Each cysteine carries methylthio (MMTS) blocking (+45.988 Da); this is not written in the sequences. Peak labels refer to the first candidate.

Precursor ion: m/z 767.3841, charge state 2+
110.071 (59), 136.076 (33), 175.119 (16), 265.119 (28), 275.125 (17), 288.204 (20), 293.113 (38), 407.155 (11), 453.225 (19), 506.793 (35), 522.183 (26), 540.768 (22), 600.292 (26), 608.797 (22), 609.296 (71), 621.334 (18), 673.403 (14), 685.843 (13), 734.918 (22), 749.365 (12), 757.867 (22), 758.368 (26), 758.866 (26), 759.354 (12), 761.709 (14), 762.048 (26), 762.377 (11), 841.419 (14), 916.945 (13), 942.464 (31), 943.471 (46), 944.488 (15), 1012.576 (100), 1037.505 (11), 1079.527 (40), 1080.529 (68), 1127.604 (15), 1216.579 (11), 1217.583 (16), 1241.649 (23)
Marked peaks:
- 673.403: y5
- 1012.576: y8 +PEL
- 506.793: y8^2
- 1127.604: y9 +D
- 1241.649: y10 +N
- 621.334: y10^2
- 685.843: y11^2 +E
- 293.113: b2 +YE
- 407.155: b3 +N
- 522.183: b4 +D
- 265.119: a2
- 758.368: parent-18^2
- 758.866: parent-17^2
- 136.076: Y immonium
Best candidate: YENDPELEQIRK 90%
Mods: none
Chemical formula: C66H104N18O24
Monoisotopic mass: 1532.7471 Da
Intensity explained: 38%
Bond coverage: 5 of 11
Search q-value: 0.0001
Observed mass: 1532.754 Da
Residues the ladder does not order: P5-L7, E8-K12

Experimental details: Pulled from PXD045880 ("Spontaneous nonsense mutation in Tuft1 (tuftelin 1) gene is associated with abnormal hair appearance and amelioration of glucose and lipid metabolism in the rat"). Sample species: Rattus norvegicus. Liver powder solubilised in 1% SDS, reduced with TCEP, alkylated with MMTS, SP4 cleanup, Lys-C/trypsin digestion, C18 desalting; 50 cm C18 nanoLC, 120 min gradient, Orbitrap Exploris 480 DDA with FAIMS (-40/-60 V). Proteins were subjected to digestion with trypsin. MS2 spectra: HCD, acquired on Orbitrap Exploris 480.